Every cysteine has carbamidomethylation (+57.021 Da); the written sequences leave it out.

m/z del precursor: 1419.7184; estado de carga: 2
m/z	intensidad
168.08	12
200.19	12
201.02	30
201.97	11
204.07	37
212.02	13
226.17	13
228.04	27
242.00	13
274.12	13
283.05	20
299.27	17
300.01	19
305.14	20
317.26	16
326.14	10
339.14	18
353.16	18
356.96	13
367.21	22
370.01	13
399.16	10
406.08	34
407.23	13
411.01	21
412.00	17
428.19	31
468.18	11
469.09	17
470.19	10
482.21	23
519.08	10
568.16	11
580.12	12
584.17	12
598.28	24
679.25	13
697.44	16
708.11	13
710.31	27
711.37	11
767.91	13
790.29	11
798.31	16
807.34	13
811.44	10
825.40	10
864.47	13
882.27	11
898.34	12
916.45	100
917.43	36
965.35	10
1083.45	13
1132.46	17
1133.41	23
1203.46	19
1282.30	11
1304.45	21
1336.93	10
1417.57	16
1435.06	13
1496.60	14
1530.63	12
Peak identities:
| m/z | ion |
|---|---|
| 916.45 | y8+ |
| 204.07 | y2+ |
| 917.43 | y8+ isotope |
| 406.08 | y4+ |
| 428.19 | b4+ |
| 201.02 | b2+ |
| 411.01 | b4-NH3+ |
| 1304.45 | y12+ |
| 305.14 | y3+ |
| 1203.46 | y11+ |
| 300.01 | b3+ |
| 1132.46 | y10+ |
| 1417.57 | y13+ |
| 697.44 | b7+ |
| 407.23 | y4+ isotope |
| 807.34 | b8-H2O+ |
| 679.25 | b7-H2O+ |
| 898.34 | y8-H2O+ |
| 584.17 | b6+ |
| 825.40 | b8+ |
| 519.08 | y5+ |
Match: AEVQVGLQPGQGEQLTASEPNWLTTGK
Reliability: 0.98
Formula: C123H196N34O43 | Precursor error: +0.9 ppm | Order not fixed by the main ion series: A1-E2, V5-G6, P9-Q14, S18-E19, P20-W22, G26-K27

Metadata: Protein digestion was performed with trypsin. Fragmentation used: HCD. Fragment m/z values are accurate only to about 0.5.